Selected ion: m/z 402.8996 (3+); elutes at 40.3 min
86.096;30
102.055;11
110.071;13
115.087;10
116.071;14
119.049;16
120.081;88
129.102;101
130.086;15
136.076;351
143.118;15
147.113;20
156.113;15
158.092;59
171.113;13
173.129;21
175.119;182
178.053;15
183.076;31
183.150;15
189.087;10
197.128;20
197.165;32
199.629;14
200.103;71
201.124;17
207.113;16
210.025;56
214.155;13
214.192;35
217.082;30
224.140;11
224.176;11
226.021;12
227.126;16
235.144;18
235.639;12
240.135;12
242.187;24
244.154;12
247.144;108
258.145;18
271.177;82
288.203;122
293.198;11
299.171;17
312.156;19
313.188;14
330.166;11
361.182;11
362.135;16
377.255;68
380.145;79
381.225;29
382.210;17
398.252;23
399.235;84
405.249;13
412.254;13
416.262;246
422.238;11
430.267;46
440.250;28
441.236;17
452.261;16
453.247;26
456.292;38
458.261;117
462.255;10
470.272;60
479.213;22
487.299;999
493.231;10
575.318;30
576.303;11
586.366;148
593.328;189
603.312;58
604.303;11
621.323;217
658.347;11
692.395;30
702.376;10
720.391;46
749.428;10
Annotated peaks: imm. L/I = 86.096; imm. E = 102.055; imm. Y = 136.076; VA-CO internal = 143.118; y1-NH3+ = 158.092; VA internal = 171.113; IS-CO internal = 173.129; y1+ = 175.119; SE-CO internal = 189.087; AQ internal = 200.103; IS internal = 201.124; a2+ = 214.192; SE internal = 217.082; b2-H2O+ = 224.176; y4-NH3++ = 235.639; b2+ = 242.187; y4++ = 244.154; y2-NH3+ = 271.177; y2+ = 288.203; VAQ internal = 299.171; ISE-H2O internal = 312.156; AQL internal = 313.188; ISE internal = 330.166; SEY-H2O internal = 362.135; SEY internal = 380.145; y3-H2O+ = 398.252; y3-NH3+ = 399.235; VAQL internal = 412.254; y3+ = 416.262; a4+ = 430.267; b4-H2O+ = 440.250; b4-NH3+ = 441.236; b4+ = 458.261; y4-NH3+ = 470.272; SEYV internal = 479.213; y4+ = 487.299; ISEY internal = 493.231; y5+ = 586.366; a5+ = 593.328; b5-H2O+ = 603.312; b5-NH3+ = 604.303; b5+ = 621.323; a6+ = 692.395; b6-H2O+ = 702.376; b6+ = 720.391; y6+ = 749.428
Leading candidate: KISEYVAQLR, probability 99%
PTMs: none
Molecular formula: C54H91N15O16
Calculated monoisotopic mass: 1205.6768 Da
Bond coverage: 7 of 9
Order not shown by the fragments: K1-I2, S3-E4

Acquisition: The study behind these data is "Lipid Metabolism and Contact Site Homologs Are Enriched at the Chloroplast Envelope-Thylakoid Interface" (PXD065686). The biological source of the sample is Lathyrus oleraceus. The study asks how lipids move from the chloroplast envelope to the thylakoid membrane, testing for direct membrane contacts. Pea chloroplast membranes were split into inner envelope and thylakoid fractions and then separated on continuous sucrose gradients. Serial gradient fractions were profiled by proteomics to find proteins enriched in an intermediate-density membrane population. Protein digestion was performed with trypsin. The instrument used was Orbitrap Eclipse.